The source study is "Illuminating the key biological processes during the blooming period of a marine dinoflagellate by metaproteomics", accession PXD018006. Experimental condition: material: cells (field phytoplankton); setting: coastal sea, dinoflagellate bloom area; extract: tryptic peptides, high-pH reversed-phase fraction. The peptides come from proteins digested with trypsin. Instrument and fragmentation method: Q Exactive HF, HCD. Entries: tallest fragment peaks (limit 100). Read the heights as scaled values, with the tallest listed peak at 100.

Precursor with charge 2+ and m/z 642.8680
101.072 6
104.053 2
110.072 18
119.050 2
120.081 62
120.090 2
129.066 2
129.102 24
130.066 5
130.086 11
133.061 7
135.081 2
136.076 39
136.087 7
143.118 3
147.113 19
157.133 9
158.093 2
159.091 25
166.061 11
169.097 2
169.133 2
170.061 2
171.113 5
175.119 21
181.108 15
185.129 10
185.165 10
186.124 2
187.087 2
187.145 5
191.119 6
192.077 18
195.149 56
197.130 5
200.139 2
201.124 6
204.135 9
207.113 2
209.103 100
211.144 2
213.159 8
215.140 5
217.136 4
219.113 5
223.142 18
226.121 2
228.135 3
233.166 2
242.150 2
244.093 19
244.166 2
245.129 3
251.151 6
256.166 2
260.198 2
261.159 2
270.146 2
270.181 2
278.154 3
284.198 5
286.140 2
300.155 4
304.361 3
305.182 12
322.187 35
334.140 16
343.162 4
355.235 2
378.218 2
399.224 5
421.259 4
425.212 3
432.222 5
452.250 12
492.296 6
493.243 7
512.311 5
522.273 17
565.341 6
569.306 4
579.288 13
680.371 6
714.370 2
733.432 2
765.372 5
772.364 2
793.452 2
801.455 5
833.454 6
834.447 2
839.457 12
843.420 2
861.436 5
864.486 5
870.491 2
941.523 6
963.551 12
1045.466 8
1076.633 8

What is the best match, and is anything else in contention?
AHIVALDIFTGK
Assignment confidence: confident, 99%
Close rivals: n/a

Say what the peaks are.
209.10 b2 | 120.08 immonium F | 322.19 b3 | 129.10 y1-H2O | 147.11 y1 | 110.07 immonium H | 181.11 a2 | 305.18 y3 | 963.55 y9 | 452.25 y4 | 130.09 y1-NH3 | 204.14 y2 | 1076.63 y10 | 565.34 y5 | 680.37 y6 | 492.30 b5 | 399.22 internal-VALD | 284.20 internal-IVA | 864.49 y8 | 421.26 b4 | 300.16 internal-ALD | 186.12 y2-H2O | 793.45 y7

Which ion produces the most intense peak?
m/z 209.103 corresponds to b2, i.e. the first 2 residues (AH), charge 1+.

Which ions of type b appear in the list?
b2, b3, b4 and b5.